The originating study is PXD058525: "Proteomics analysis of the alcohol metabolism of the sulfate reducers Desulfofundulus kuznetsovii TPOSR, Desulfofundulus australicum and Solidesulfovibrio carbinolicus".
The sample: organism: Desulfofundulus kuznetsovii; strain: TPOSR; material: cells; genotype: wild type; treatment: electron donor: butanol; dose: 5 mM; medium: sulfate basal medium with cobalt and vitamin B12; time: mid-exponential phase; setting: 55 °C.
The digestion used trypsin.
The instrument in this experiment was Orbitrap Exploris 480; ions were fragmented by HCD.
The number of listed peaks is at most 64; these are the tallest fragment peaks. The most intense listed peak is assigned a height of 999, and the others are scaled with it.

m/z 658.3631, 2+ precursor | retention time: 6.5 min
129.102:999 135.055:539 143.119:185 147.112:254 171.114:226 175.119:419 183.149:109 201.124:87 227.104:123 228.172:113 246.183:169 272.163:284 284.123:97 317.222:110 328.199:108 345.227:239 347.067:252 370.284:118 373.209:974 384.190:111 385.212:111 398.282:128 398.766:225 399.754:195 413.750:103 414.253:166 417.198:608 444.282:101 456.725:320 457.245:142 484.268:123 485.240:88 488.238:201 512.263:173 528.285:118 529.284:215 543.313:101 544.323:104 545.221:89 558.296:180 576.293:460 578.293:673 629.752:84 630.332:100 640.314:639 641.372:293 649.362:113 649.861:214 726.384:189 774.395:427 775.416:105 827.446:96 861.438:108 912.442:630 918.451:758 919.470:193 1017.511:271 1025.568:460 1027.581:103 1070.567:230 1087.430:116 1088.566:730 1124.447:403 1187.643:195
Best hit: KVAVGSPGSGTEVK (99%)
Explained intensity: 29%
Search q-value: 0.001
From protein: TAXI family TRAP transporter solute-binding subunit (GFC01_12870, A0A6N7IT73)
Observed mass: 1314.712 Da
Residues the ladder does not order: P7-E12
Identified fragments: y1 at 147.112, y2 at 246.183, y8 at 774.395, y9 at 861.438, y10 at 918.451, y11 at 1017.511, y12 at 1088.566, y13 at 1187.643, b2 at 228.172, b4 at 398.282, b12 at 1070.567, y1-H2O at 129.102, a4 at 370.284, precursor-H2O^2 at 649.362, precursor-NH3^2 at 649.861